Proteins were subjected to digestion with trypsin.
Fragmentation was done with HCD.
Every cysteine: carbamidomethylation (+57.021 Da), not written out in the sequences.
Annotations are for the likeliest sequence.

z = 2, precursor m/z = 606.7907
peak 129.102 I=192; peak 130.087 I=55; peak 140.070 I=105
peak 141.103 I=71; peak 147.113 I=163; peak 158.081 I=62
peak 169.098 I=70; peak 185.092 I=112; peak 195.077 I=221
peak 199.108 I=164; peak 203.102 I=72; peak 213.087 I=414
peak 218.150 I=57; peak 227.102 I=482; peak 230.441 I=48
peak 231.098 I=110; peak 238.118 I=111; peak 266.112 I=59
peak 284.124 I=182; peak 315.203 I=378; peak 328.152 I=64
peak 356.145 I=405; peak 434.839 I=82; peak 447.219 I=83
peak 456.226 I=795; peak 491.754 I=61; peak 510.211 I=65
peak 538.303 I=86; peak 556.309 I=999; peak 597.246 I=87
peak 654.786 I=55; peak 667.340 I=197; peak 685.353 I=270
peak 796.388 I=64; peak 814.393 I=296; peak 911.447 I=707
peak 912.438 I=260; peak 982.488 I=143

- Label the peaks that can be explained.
  147.113: y1 +K; 218.150: y2 +A; 315.203: y3 +P; 556.309: y6 +PGS; 685.353: y7 +E; 814.393: y8 +E; 911.447: y9 +P; 456.226: y9^2; 982.488: y10 +A; 231.098: b2 +ET; 129.102: y1-H2O; 130.087: y1-NH3; 538.303: y6-H2O; 667.340: y7-H2O; 796.388: y8-H2O; 447.219: y9-H2O^2; 213.087: b2-H2O; 284.124: b3-H2O; 203.102: a2; 141.103: int AP-CO; 169.098: int AP; 185.092: int SP; 199.108: int PE-CO; 227.102: int PE; 356.145: int PEE

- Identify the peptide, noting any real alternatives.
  {"ETAPEEPGSPAK": 0.99}

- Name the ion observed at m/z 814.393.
  It is y8 at m/z 814.393: the last 8 residues (EEPGSPAK), charge 1+.

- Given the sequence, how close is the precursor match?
  The mass error is -0.1 ppm, as the calculated m/z is 606.7908.

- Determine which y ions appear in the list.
  y1, y2, y3, y6, y7, y8, y9 and y10.